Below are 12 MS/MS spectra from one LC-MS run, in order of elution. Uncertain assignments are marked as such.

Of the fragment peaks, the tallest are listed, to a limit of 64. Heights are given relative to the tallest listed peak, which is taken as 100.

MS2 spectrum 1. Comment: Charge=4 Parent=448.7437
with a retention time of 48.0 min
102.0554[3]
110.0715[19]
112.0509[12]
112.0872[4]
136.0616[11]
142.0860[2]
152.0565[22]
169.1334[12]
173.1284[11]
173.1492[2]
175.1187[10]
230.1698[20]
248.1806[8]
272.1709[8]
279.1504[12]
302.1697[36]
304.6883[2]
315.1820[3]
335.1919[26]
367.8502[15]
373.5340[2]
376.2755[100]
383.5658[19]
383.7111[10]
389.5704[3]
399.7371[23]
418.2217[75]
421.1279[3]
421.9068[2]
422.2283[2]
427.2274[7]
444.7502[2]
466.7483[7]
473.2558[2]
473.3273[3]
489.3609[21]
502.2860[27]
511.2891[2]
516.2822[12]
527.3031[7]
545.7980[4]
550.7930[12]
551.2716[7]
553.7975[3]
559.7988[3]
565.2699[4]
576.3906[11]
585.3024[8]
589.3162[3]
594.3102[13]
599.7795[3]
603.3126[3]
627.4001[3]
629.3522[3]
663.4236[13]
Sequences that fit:
1. [+229.1629]-NERHS[+79.9663]PVSSLK[+229.1629]: 99%
Theoretical neutral mass: 1790.9446 Da
Protein's organism: Mus musculus
Peak assignments: [(376.2755, "y1"), (489.3609, "y2"), (576.3906, "y3"), (663.4236, "y4"), (473.2558, "b2"), (629.3522, "b3"), (315.1820, "b3^2"), (383.7111, "b4^2"), (565.2699, "b7^2"), (418.2217, "b5-H3PO4^2"), (466.7483, "b6-H3PO4^2"), (516.2822, "b7-H3PO4^2"), (559.7988, "b8-H3PO4^2"), (599.7795, "b8-H2O^2"), (603.3126, "b9-H3PO4^2"), (102.0554, "imm(E)"), (110.0715, "imm(H)"), (112.0872, "imm(R-NH3)"), (230.1698, "tag ion")]

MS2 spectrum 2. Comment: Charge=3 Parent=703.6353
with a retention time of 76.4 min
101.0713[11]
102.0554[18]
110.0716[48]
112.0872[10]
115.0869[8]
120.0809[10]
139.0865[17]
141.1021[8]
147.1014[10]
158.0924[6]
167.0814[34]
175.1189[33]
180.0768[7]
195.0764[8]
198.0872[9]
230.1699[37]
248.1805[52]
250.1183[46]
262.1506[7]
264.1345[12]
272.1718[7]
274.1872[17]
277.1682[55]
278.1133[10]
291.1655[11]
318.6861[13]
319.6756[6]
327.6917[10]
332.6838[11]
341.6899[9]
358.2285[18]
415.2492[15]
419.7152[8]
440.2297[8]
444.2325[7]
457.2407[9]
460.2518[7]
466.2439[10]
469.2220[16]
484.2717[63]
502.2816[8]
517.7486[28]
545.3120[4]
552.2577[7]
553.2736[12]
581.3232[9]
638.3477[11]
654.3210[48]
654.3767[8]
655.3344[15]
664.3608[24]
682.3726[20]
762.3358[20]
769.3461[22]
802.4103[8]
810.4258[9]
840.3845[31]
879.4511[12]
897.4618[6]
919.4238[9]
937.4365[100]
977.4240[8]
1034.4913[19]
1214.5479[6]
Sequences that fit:
1. [+229.1629]-QGS[+79.9663]PTQS[+79.9663]PPADTSFGSR: 95%
Theoretical neutral mass: 2107.8816 Da
Protein's organism: Mus musculus
Peak assignments: [(175.1189, "y1"), (262.1506, "y2"), (466.2439, "y4"), (553.2736, "y5"), (654.3210, "y6"), (769.3461, "y7"), (840.3845, "y8"), (937.4365, "y9"), (469.2220, "y9^2"), (1034.4913, "y10"), (517.7486, "y10^2"), (358.2285, "b1"), (415.2492, "b2"), (158.0924, "y1-NH3"), (919.4238, "y9-H2O"), (552.2577, "y11-H3PO4^2"), (484.2717, "b3-H3PO4"), (581.3232, "b4-H3PO4"), (682.3726, "b5-H3PO4"), (762.3358, "b5-H2O"), (810.4258, "b6-H3PO4"), (977.4240, "b7-H3PO4"), (101.0713, "imm(Q)"), (112.0872, "imm(R-NH3)"), (120.0809, "imm(F)"), (230.1699, "tag ion")]

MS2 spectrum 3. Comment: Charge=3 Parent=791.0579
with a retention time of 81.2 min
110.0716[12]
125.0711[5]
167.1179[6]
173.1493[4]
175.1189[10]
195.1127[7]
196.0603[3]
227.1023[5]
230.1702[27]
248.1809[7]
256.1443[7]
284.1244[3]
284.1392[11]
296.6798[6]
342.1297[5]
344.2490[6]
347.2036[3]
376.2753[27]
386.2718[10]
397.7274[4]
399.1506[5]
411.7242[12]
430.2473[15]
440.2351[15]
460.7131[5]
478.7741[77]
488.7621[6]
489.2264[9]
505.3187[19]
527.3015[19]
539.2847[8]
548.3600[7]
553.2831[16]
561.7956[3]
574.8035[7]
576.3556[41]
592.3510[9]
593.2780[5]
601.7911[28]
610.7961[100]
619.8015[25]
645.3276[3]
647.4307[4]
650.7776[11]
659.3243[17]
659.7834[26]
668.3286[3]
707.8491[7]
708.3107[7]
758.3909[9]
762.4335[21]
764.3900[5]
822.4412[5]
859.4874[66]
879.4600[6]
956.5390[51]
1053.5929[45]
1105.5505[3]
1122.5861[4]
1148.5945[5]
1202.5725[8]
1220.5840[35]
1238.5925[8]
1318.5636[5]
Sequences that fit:
1. [+229.1629]-RHS[+79.9663]TEGPEDPPPWAEK[+229.1629]: 98%
Theoretical neutral mass: 2370.1411 Da
Protein's organism: Mus musculus
Peak assignments: [(376.2753, "y1"), (505.3187, "y2"), (576.3556, "y3"), (762.4335, "y4"), (859.4874, "y5"), (430.2473, "y5^2"), (956.5390, "y6"), (478.7741, "y6^2"), (1053.5929, "y7"), (527.3015, "y7^2"), (386.2718, "b1"), (460.7131, "b5^2"), (489.2264, "b6^2"), (1318.5636, "b9"), (659.7834, "b9^2"), (708.3107, "b10^2"), (592.3510, "b3-H3PO4"), (296.6798, "b3-H3PO4^2"), (347.2036, "b4-H3PO4^2"), (822.4412, "b5-H3PO4"), (411.7242, "b5-H3PO4^2"), (879.4600, "b6-H3PO4"), (440.2351, "b6-H3PO4^2"), (488.7621, "b7-H3PO4^2"), (1105.5505, "b8-H3PO4"), (553.2831, "b8-H3PO4^2"), (1220.5840, "b9-H3PO4"), (610.7961, "b9-H3PO4^2"), (650.7776, "b9-H2O^2"), (659.3243, "b10-H3PO4^2"), (707.8491, "b11-H3PO4^2"), (758.3909, "precursor-H3PO4^3"), (167.1179, "internal PP-CO"), (195.1127, "internal PP"), (227.1023, "internal PE"), (256.1443, "internal PW-CO"), (284.1244, "internal EGP"), (284.1392, "internal PW"), (342.1297, "internal PED"), (399.1506, "internal GPED"), (110.0716, "imm(H)"), (230.1702, "tag ion")]

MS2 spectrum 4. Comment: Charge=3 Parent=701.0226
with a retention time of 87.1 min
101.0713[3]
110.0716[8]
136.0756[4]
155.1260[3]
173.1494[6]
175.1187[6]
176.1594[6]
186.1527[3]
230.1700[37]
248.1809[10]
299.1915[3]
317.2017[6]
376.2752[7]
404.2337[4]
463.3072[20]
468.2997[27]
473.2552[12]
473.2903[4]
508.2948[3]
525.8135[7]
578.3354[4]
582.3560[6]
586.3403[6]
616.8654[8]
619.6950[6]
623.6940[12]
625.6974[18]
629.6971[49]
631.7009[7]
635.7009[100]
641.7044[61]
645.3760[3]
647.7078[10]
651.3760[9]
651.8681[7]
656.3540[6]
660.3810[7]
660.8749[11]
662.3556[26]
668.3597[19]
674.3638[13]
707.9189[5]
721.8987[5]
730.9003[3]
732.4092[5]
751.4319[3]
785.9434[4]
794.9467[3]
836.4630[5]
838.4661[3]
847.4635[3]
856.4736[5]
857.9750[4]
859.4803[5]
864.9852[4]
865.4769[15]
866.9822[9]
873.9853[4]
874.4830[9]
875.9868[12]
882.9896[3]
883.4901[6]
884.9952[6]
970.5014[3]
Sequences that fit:
1. [+229.1629]-SSS[+79.9663]ISS[+79.9663]IDK[+229.1629]DSK[+229.1629]: 85%
2. [+229.1629]-SSS[+79.9663]IS[+79.9663]SIDK[+229.1629]DSK[+229.1629]: 5%
Theoretical neutral mass: 2100.0361 Da
Protein's organism: Mus musculus
Peak assignments (top candidate): [(376.2752, "y1"), (463.3072, "y2"), (578.3354, "y3"), (468.2997, "y4^2"), (525.8135, "y5^2"), (582.3560, "y6^2"), (317.2017, "b1"), (404.2337, "b2"), (616.8654, "y7-H3PO4^2"), (660.3810, "y8-H3PO4^2"), (473.2552, "b3-H3PO4"), (586.3403, "b4-H3PO4"), (668.3597, "precursor-H3PO4^3"), (230.1700, "tag ion")]

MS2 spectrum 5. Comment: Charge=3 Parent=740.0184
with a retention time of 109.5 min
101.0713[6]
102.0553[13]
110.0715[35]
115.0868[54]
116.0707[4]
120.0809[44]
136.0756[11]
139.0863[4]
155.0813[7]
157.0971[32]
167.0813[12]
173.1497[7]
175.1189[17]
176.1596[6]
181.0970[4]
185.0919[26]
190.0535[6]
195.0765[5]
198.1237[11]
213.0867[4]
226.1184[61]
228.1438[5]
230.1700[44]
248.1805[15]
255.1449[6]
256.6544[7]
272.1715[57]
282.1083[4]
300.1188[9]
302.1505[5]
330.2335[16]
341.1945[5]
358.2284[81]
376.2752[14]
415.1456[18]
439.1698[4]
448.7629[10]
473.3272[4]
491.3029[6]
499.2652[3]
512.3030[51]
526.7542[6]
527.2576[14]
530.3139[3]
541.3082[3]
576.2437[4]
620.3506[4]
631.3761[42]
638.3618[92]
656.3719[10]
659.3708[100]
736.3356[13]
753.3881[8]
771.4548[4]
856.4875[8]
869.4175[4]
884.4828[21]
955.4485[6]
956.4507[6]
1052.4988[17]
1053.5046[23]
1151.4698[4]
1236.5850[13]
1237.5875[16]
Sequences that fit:
1. [+229.1629]-QPGFPQPSPSDDPSLS[+79.9663]PR: 99%
Theoretical neutral mass: 2217.0306 Da
Protein's organism: Mus musculus
Peak assignments: [(175.1189, "y1"), (272.1715, "y2"), (439.1698, "y3"), (736.3356, "y6"), (358.2284, "b1"), (512.3030, "b3"), (659.3708, "b4"), (884.4828, "b6"), (255.1449, "y2-NH3"), (341.1945, "y3-H3PO4"), (541.3082, "y5-H3PO4"), (638.3618, "y6-H3PO4"), (753.3881, "y7-H3PO4"), (955.4485, "y9-H3PO4"), (1052.4988, "y10-H3PO4"), (526.7542, "y10-H3PO4^2"), (1236.5850, "y12-H3PO4"), (330.2335, "a1"), (631.3761, "a4"), (856.4875, "a6"), (155.0813, "internal PG"), (157.0971, "internal PS-CO"), (167.0813, "internal PS-H2O"), (185.0919, "internal PS"), (198.1237, "internal PQ-CO"), (213.0867, "internal DP"), (226.1184, "internal PQ"), (282.1083, "internal PSD-H2O"), (300.1188, "internal PSD"), (302.1505, "internal PGF"), (415.1456, "internal PSDD"), (527.2576, "internal PGFPQ"), (101.0713, "imm(Q)"), (120.0809, "imm(F)"), (230.1700, "tag ion"), (956.4507, "y9-H3PO4 13C"), (1237.5875, "y12-H3PO4 13C")]

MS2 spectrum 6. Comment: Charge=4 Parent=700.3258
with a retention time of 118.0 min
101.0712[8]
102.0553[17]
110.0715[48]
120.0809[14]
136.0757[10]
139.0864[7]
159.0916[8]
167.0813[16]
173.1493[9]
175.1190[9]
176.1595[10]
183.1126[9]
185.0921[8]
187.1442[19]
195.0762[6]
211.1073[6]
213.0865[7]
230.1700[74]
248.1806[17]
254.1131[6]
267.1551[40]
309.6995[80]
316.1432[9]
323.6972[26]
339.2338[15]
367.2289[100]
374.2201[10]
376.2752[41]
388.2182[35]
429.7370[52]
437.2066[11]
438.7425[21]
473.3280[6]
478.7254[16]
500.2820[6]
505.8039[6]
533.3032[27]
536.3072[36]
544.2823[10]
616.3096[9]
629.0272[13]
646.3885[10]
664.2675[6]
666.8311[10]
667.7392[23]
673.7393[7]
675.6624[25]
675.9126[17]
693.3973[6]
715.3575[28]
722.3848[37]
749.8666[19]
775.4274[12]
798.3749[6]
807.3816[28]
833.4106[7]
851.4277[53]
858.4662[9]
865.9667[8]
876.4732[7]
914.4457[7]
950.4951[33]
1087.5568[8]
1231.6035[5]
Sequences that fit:
1. [+229.1629]-HPS[+79.9663]IETLDS[+79.9663]PTGSHVEWC[+57.0215]K[+229.1629]: 99%
Theoretical neutral mass: 2797.2589 Da
Protein's organism: Mus musculus
Peak assignments: [(376.2752, "y1"), (536.3072, "y2"), (722.3848, "y3"), (851.4277, "y4"), (950.4951, "y5"), (1231.6035, "y8"), (616.3096, "y8^2"), (666.8311, "y9^2"), (715.3575, "y10^2"), (367.2289, "b1"), (316.1432, "b3^2"), (437.2066, "b5^2"), (833.4106, "y4-H2O"), (749.8666, "y11-H3PO4^2"), (914.4457, "y14-H3PO4^2"), (533.3032, "b3-H3PO4"), (267.1551, "b3-H3PO4^2"), (646.3885, "b4-H3PO4"), (323.6972, "b4-H3PO4^2"), (775.4274, "b5-H3PO4"), (388.2182, "b5-H3PO4^2"), (876.4732, "b6-H3PO4"), (438.7425, "b6-H3PO4^2"), (478.7254, "b6-H2O^2"), (339.2338, "a1"), (102.0553, "imm(E)"), (110.0715, "imm(H)"), (159.0916, "imm(W)"), (230.1700, "tag ion")]

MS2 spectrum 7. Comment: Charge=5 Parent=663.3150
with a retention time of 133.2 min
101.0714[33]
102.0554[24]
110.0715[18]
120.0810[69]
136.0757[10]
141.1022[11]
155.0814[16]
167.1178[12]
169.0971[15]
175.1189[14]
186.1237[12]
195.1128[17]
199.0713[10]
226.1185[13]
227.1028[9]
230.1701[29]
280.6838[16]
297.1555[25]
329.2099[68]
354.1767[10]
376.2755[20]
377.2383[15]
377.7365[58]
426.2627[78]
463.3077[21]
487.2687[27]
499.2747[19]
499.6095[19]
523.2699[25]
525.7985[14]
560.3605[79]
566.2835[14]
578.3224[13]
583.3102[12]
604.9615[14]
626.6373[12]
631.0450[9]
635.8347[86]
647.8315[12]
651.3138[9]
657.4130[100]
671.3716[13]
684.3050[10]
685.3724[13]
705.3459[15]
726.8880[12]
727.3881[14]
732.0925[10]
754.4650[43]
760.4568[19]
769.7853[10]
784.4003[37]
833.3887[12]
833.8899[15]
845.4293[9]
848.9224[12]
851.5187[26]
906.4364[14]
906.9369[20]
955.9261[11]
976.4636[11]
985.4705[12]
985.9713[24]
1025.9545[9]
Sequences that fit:
1. [+229.1629]-FPVREDLS[+79.9663]DVT[+79.9663]DEDTGPAQPPPPSK[+229.1629]: 85%
2. [+229.1629]-FPVREDLS[+79.9663]DVTDEDT[+79.9663]GPAQPPPPSK[+229.1629]: 10%
Theoretical neutral mass: 3311.5406 Da
Protein's organism: Mus musculus
Peak assignments (top candidate): [(376.2755, "y1"), (463.3077, "y2"), (560.3605, "y3"), (280.6838, "y3^2"), (657.4130, "y4"), (329.2099, "y4^2"), (754.4650, "y5"), (377.7365, "y5^2"), (851.5187, "y6"), (426.2627, "y6^2"), (377.2383, "b1"), (487.2687, "b6^2"), (578.3224, "b8-H3PO4^2"), (635.8347, "b9-H3PO4^2"), (685.3724, "b10-H3PO4^2"), (833.3887, "b12-H3PO4^2"), (141.1022, "internal PA-CO"), (155.0814, "internal GP"), (167.1178, "internal PP-CO"), (169.0971, "internal PA"), (195.1128, "internal PP"), (226.1185, "internal QP"), (297.1555, "internal PAQ"), (354.1767, "internal GPAQ"), (101.0714, "imm(Q)"), (102.0554, "imm(E)"), (120.0810, "imm(F)"), (230.1701, "tag ion"), (833.8899, "b12-H3PO4^2 13C")]

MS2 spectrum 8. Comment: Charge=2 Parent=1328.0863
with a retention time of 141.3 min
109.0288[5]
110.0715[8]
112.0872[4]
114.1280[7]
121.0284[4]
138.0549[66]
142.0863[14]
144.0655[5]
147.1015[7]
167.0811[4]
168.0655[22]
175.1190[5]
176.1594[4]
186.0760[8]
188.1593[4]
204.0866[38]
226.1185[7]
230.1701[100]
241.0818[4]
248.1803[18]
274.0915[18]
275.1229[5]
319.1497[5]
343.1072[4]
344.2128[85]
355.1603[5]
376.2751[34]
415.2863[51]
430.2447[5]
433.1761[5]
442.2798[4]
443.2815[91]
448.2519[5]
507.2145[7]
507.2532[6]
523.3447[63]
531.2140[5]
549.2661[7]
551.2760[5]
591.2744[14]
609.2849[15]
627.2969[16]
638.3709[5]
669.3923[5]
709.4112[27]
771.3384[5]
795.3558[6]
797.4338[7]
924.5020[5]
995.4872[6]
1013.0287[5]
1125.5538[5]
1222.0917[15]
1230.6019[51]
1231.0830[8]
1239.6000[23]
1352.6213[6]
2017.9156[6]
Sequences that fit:
1. [+229.1629]-NVPQEES[+79.9663]LEDS[+79.9663]DVDADFK[+229.1629]: 90%
Theoretical neutral mass: 2654.1444 Da
Protein's organism: Mus musculus
Peak assignments: [(376.2751, "y1"), (523.3447, "y2"), (638.3709, "y3"), (709.4112, "y4"), (344.2128, "b1"), (443.2815, "b2"), (797.4338, "b5"), (415.2863, "a2"), (355.1603, "internal PQE"), (230.1701, "tag ion")]

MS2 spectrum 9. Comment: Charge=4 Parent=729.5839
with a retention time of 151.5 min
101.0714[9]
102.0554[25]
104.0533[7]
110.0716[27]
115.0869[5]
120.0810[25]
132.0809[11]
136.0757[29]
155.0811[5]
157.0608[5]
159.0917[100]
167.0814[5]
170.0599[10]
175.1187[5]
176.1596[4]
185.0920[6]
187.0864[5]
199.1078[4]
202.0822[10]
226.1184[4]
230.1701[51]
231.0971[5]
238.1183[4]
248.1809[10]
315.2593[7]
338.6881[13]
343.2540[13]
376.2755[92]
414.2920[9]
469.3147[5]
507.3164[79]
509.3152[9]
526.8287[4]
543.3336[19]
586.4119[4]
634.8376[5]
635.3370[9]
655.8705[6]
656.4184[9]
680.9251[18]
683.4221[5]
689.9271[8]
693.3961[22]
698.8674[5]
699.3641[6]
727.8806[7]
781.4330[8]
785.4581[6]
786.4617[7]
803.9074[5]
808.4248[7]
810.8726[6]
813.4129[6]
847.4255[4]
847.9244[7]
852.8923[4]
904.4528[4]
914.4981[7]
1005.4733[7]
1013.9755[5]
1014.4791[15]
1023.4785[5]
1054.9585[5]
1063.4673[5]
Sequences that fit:
1. [+229.1629]-IAELEEERS[+79.9663]QGS[+79.9663]TSNSDWMK[+229.1629]: 55%
2. [+229.1629]-IAELEEERS[+79.9663]QGSTS[+79.9663]NSDWMK[+229.1629]: 15%
3. [+229.1629]-IAELEEERS[+79.9663]QGSTSNS[+79.9663]DWMK[+229.1629]: 15%
4. [+229.1629]-IAELEEERS[+79.9663]QGST[+79.9663]SNSDWMK[+229.1629]: 10%
Protein's organism: Mus musculus
Peak assignments (top candidate): [(376.2755, "y1"), (507.3164, "y2"), (693.3961, "y3"), (808.4248, "y4"), (343.2540, "b1"), (414.2920, "b2"), (543.3336, "b3"), (656.4184, "b4"), (785.4581, "b5"), (914.4981, "b6"), (338.6881, "y3-NH3^2"), (634.8376, "b9-H3PO4^2"), (698.8674, "b10-H3PO4^2"), (810.8726, "b12-H3PO4^2"), (315.2593, "a1"), (202.0822, "internal SN"), (101.0714, "imm(Q)"), (102.0554, "imm(E)"), (104.0533, "imm(M)"), (159.0917, "imm(W)"), (230.1701, "tag ion"), (699.3641, "b10-H3PO4^2 13C")]

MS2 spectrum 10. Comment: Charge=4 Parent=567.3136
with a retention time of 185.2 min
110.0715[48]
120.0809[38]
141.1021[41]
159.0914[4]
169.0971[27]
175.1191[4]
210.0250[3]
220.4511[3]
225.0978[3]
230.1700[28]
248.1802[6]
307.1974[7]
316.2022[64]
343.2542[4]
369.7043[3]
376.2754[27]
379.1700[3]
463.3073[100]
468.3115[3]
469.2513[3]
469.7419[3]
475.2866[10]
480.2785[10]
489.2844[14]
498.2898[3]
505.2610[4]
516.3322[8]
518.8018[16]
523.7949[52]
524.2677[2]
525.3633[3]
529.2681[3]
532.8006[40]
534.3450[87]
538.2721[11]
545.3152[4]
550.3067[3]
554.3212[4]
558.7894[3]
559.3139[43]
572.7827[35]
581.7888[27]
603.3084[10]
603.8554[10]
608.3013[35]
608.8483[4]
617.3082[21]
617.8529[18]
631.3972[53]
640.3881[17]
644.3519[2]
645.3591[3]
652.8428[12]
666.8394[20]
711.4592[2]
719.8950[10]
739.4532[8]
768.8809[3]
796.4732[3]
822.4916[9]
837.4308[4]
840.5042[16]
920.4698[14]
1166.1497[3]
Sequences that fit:
1. [+229.1629]-ILS[+79.9663]DVTHSAVFGVPASK[+229.1629]: 99%
Theoretical neutral mass: 2265.2176 Da
Protein's organism: Mus musculus
Peak assignments: [(376.2754, "y1"), (463.3073, "y2"), (534.3450, "y3"), (631.3972, "y4"), (316.2022, "y4^2"), (343.2542, "b1"), (837.4308, "b5"), (538.2721, "b7^2"), (581.7888, "b8^2"), (617.3082, "b9^2"), (666.8394, "b10^2"), (768.8809, "b12^2"), (516.3322, "y3-H2O"), (307.1974, "y4-H2O^2"), (525.3633, "b3-H3PO4"), (640.3881, "b4-H3PO4"), (739.4532, "b5-H3PO4"), (840.5042, "b6-H3PO4"), (920.4698, "b6-H2O"), (489.2844, "b7-H3PO4^2"), (529.2681, "b7-H2O^2"), (532.8006, "b8-H3PO4^2"), (572.7827, "b8-H2O^2"), (608.3013, "b9-H2O^2"), (617.8529, "b10-H3PO4^2"), (719.8950, "b12-H3PO4^2"), (141.1021, "internal PA-CO"), (169.0971, "internal PA"), (225.0978, "internal HS"), (110.0715, "imm(H)"), (120.0809, "imm(F)"), (230.1700, "tag ion")]

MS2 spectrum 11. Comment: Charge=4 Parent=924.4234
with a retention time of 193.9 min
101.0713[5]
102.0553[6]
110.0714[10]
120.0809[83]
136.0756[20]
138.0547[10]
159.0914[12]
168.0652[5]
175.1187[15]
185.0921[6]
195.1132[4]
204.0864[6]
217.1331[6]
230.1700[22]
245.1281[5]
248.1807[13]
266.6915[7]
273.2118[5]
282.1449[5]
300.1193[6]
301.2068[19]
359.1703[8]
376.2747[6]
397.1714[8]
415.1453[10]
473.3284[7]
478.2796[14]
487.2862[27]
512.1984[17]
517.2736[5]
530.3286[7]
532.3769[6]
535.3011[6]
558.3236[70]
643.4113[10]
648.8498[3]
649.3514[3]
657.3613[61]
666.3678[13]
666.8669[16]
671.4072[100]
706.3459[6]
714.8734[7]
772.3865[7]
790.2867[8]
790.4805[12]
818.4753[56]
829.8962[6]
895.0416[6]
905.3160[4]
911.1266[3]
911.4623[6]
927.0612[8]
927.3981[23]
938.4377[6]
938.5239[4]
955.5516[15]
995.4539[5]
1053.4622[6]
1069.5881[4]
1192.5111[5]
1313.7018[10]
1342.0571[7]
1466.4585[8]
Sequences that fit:
1. [+229.1629]-AWALFPPSDDYDDTDDDDPFNPQES[+79.9663]K[+229.1629]R: 90%
Theoretical neutral mass: 3693.6190 Da
Protein's organism: Mus musculus
Peak assignments: [(175.1187, "y1"), (532.3769, "y2"), (266.6915, "y2^2"), (706.3459, "y9^2"), (301.2068, "b1"), (487.2862, "b2"), (558.3236, "b3"), (671.4072, "b4"), (818.4753, "b5"), (955.5516, "y6-H3PO4"), (478.2796, "y6-H3PO4^2"), (1069.5881, "y7-H3PO4"), (535.3011, "y7-H3PO4^2"), (657.3613, "y9-H3PO4^2"), (714.8734, "y10-H3PO4^2"), (772.3865, "y11-H3PO4^2"), (829.8962, "y12-H3PO4^2"), (927.3981, "y13-H2O^2"), (995.4539, "y15-H3PO4^2"), (273.2118, "a1"), (530.3286, "a3"), (643.4113, "a4"), (790.4805, "a5"), (185.0921, "internal PS"), (195.1132, "internal PP"), (217.1331, "internal FP-CO"), (245.1281, "internal FP"), (282.1449, "internal PPS"), (300.1193, "internal PSD"), (359.1703, "internal PFN"), (397.1714, "internal PPSD"), (415.1453, "internal PSDD"), (512.1984, "internal PPSDD"), (101.0713, "imm(Q)"), (102.0553, "imm(E)"), (120.0809, "imm(F)"), (136.0756, "imm(Y)"), (159.0914, "imm(W)"), (230.1700, "tag ion")]

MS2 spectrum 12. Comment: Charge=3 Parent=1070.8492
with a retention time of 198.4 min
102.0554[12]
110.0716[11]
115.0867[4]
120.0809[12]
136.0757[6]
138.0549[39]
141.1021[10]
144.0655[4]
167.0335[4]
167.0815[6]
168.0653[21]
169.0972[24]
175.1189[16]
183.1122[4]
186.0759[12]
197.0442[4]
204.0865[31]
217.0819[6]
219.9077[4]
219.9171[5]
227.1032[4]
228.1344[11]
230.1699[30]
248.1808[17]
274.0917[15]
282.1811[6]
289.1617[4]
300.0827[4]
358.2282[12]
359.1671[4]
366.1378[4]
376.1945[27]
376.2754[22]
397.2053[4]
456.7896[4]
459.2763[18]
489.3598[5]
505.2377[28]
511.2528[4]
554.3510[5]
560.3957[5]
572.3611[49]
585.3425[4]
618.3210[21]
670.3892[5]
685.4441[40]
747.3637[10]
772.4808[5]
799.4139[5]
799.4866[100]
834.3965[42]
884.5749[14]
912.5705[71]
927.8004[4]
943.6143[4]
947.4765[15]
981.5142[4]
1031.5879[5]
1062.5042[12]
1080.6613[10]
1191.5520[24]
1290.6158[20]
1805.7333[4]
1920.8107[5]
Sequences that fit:
1. [+229.1629]-QTLINIPALNDS[+79.9663]DSEVEDISEIESNR: 50%
2. [+229.1629]-QTLINIPALNDSDS[+79.9663]EVEDISEIESNR: 45%
Protein's organism: Mus musculus
Peak assignments (top candidate): [(175.1189, "y1"), (289.1617, "y2"), (376.1945, "y3"), (505.2377, "y4"), (618.3210, "y5"), (747.3637, "y6"), (834.3965, "y7"), (947.4765, "y8"), (1062.5042, "y9"), (1191.5520, "y10"), (1290.6158, "y11"), (358.2282, "b1"), (459.2763, "b2"), (572.3611, "b3"), (685.4441, "b4"), (799.4866, "b5"), (912.5705, "b6"), (1080.6613, "b8"), (359.1671, "y3-NH3"), (554.3510, "b3-H2O"), (884.5749, "a6"), (141.1021, "internal PA-CO"), (169.0972, "internal PA"), (217.0819, "internal SE"), (228.1344, "internal IN"), (282.1811, "internal IPA"), (511.2528, "internal PALND"), (102.0554, "imm(E)"), (230.1699, "tag ion")]

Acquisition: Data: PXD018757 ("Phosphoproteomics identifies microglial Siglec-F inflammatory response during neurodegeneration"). The sample was sourced from Mus musculus. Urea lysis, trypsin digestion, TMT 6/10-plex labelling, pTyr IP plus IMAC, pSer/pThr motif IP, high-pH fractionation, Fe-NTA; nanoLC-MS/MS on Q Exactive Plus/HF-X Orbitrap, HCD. Experimental condition: method: TMT labelled, phosphopeptide enrichment, LC-MS/MS. Digest: trypsin. How were the ions fragmented? By HCD.